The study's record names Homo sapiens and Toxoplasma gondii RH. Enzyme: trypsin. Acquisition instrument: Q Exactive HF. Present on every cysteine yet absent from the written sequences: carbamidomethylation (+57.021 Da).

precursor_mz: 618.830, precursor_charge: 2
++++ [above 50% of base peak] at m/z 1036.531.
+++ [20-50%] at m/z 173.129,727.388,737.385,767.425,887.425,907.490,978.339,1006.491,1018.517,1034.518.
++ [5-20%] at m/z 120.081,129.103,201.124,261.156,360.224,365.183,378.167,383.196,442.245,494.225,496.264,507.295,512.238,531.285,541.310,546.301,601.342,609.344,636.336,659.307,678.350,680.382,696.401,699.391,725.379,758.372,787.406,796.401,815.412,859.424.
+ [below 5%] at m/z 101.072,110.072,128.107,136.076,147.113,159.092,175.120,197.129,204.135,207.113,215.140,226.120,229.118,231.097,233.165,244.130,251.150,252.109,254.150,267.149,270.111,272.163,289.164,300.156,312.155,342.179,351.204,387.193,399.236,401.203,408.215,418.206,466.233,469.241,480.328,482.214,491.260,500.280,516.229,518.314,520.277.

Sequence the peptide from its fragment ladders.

The neutral mass is 1235.645 Da for the 2+ precursor at m/z 618.830.

y ions in order from the C-terminus, measured from water plus a proton (19.018):
y1 147.113: +128.095 = K
y2 261.156: +114.043 = N
y3 360.224: +99.068 = V
y4 507.295: +147.071 = F
y5 636.336: +129.041 = E
y6 737.385: +101.049 = T
y8 907.490: +170.105 = a gap consistent with A + V, or G + L/I
y9 1036.531: +129.041 = E
From the last y ion up to MH+: 200.12 = a gap consistent with L/I + S, or T + V

Result: [200.12]E[170.105]TEFVNK, incomplete where a mass is shown.

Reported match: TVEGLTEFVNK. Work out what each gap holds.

200.12: TV, 200.116 by calculation
170.105: GL, 170.106 by calculation
Calculated mass 1235.640 Da; observed 1235.645 Da.

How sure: 0.99
Marked peaks:
y1: 147.113
y2: 261.156
y3: 360.224
y4: 507.295
y5: 636.336
y6: 737.385
y8: 907.490
y9: 1036.531
b2: 201.124
y1-H2O: 129.103
y2-NH3: 244.130
y9-H2O: 1018.517
b3-H2O: 312.155
b8-H2O: 859.424
a2: 173.129
int(LT-H2O): 197.129
int(LT): 215.140
int(VE): 229.118
int(TE): 231.097
int(GLT-H2O): 254.150
int(GLT): 272.163
int(EGL): 300.156
int(TEF): 378.167
int(EGLT): 401.203
immonium F: 120.081